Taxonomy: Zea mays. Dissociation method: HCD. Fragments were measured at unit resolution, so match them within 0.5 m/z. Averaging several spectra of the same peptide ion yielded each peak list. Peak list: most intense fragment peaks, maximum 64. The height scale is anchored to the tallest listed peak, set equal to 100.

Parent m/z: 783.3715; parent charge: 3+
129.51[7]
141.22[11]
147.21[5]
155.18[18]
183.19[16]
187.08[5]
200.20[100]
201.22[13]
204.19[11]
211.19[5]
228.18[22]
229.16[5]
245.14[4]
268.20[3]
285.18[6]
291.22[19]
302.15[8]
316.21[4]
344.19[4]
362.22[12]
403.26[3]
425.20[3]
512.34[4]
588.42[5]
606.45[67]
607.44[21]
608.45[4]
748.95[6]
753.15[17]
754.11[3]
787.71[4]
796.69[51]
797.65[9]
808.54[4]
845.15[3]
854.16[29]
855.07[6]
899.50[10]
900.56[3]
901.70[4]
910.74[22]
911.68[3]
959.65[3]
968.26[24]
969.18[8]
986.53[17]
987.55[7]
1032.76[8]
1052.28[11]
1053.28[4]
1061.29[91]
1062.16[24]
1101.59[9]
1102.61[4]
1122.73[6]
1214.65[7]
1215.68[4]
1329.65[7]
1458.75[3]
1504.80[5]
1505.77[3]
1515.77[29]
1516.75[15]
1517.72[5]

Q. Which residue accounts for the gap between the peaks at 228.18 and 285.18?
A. The distance between the peaks is 57.00, which fits the residue mass of glycine (G), 57.02.

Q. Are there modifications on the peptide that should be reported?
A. No, there is none to report.

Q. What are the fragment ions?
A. y1 147.21, y2-NH3 187.08, a2 200.20, y2 204.19, b2-NH3 211.19, b2 228.18, b3-NH3 268.20, b3 285.18, y3 291.22, y4-H2O 344.19, y4 362.22, b5-NH3 512.34, y6 606.45, y6 13C 607.44, y14++ 753.15, y15++ 796.69, y8 808.54, y16++ 854.16, y17++ 910.74, y18++ 968.26, y19++ 1032.76, y20-H2O++ 1052.28, y20++ 1061.29, b21++ 1101.59, y14 1504.80, y14 13C 1505.77

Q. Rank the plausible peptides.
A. NIGEDLDSPTNLRDSDPFASGK
Estimated probability: 99%